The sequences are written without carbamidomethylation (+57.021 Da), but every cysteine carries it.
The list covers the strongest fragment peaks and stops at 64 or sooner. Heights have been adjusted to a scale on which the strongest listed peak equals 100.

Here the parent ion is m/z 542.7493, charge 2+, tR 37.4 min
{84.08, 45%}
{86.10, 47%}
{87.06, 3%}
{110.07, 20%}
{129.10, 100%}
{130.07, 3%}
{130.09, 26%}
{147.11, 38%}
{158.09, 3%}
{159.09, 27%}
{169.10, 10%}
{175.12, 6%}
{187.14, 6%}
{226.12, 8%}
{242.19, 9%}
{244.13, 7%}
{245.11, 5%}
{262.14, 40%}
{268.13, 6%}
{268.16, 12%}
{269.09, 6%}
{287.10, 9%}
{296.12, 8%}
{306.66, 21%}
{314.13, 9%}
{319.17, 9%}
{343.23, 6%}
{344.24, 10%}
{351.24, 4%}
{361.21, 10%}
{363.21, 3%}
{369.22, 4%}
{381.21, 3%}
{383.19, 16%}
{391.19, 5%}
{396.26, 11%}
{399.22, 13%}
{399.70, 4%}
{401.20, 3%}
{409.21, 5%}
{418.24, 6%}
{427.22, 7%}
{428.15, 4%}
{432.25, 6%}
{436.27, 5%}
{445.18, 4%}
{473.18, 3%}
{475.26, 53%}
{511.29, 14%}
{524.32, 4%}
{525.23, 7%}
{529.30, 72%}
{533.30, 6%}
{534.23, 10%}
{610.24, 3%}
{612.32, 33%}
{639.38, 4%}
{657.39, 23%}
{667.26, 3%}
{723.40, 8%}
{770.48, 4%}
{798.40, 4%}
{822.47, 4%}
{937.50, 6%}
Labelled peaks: 175.12 = y1 +R | 319.17 = y3 +SG | 418.24 = y4 +V | 475.26 = y5 +G | 612.32 = y6 +H | 306.66 = y6^2+ | 798.40 = y7 +W | 399.70 = y7^2+ | 287.10 = b3 +S[Formyl]GN | 473.18 = b4 +W | 610.24 = b5 +H | 667.26 = b6 +G | 158.09 = y1-NH3 | 391.19 = y7-NH3^2+ | 269.09 = b3-H2O | 445.18 = a4 | 534.23 = precursor-NH3^2+ | 226.12 = internal GVS-H2O | 244.13 = internal GVS | 87.06 = immonium N | 110.07 = immonium H | 159.09 = immonium W
Top candidate: S[Formyl]GNWHGVSGR (confidence 0.55); else [Formyl]-SGNWHGVSGR (confidence 0.25); else none of these (confidence 0.20)
The doubt is over which residue is modified.

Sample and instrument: This one is from Segatella baroniae B14. Experimental condition: strain: B14; material: cells; medium: M2-B. Proteins were digested with trypsin. Peptides were fragmented with HCD and the spectra were recorded on Q Exactive HF.